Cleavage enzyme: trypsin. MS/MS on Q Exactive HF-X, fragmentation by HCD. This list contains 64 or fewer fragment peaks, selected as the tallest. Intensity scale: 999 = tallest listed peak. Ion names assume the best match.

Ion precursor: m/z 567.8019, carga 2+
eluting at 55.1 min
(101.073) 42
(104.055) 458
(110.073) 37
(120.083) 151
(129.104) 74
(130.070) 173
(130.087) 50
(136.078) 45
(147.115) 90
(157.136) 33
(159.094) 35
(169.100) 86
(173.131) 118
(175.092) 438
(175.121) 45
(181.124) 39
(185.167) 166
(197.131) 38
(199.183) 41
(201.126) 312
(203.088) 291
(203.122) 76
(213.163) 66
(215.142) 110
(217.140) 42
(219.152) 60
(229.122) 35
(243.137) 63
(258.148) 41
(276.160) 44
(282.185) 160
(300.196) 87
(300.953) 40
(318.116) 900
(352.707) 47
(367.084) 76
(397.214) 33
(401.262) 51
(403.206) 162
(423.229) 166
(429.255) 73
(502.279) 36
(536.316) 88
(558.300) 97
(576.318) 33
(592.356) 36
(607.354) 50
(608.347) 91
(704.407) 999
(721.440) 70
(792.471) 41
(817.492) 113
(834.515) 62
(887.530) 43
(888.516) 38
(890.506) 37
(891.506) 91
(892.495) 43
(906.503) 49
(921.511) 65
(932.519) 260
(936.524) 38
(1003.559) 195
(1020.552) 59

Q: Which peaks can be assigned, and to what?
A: 147.115 -> y1 +K | 276.160 -> y2 +E | 423.229 -> y3 +F | 536.316 -> y4 +L | 607.354 -> y5 +A | 704.407 -> y6 +P | 352.707 -> y6^2+ | 817.492 -> y7 +I | 932.519 -> y8 +D | 1003.559 -> y9 +A | 502.279 -> y9^2+ | 203.088 -> b2 +MA | 318.116 -> b3 +D | 129.104 -> y1-H2O | 130.087 -> y1-NH3 | 258.148 -> y2-H2O | 175.092 -> a2 | 169.100 -> PA internal | 201.126 -> DI-CO internal | 229.122 -> DI internal | 282.185 -> IPA internal | 397.214 -> ADIP internal | 429.255 -> PALF internal | 558.300 -> PALFE internal | 104.055 -> immonium M | 120.083 -> immonium F

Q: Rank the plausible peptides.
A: MADIPALFEK
P(correct): 99%

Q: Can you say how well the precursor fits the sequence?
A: Referenced to the computed m/z of 567.7968, the error is +9.0 ppm.

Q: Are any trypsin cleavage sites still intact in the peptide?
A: The peptide contains none.